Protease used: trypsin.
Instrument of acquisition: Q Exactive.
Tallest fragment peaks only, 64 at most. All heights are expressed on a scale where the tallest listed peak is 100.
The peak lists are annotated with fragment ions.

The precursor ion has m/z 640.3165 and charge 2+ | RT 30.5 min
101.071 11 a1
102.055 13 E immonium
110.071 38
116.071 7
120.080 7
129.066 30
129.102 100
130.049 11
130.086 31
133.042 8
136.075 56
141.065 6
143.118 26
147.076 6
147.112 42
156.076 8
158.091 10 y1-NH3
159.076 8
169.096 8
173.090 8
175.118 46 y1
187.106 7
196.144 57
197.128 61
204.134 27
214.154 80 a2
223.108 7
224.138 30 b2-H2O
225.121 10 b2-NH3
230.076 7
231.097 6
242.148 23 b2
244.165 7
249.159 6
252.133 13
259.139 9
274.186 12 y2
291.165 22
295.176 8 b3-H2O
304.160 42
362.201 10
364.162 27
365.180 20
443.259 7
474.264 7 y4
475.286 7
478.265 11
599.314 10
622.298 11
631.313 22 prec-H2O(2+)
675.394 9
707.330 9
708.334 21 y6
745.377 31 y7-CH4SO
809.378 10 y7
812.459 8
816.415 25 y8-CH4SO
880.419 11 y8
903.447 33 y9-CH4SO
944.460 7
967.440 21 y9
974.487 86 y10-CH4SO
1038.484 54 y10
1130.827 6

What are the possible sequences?
QIASATSM[+15.9949]AEVR (99%)

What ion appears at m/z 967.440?
m/z 967.440 is y9: the last 9 residues (SATSMAEVR), charge 1+.

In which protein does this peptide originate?
VWFA domain-containing protein (MEDL_19840, A0A8S3RFD6), residues 307 to 318; the same sequence is also encoded elsewhere (other genes: 2).

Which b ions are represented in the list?
b2.